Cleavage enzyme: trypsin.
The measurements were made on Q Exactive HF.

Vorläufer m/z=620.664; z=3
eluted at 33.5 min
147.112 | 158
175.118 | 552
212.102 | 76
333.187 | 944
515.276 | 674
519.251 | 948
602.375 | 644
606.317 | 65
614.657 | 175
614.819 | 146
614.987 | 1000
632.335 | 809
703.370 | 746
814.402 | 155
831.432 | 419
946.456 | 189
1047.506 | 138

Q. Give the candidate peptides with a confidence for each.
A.
  RFLGKPNTDQAIADSAR (secure)

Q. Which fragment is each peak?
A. y1 = 175.118, internal-PN = 212.102, y3 = 333.187, b9^2 = 515.276, y5 = 519.251, b5 = 602.375, p-18^3 = 614.657, b11^2 = 614.819, p-17^3 = 614.987, y6 = 632.335, y7 = 703.370, y8-17 = 814.402, y8 = 831.432, y9 = 946.456, y10 = 1047.506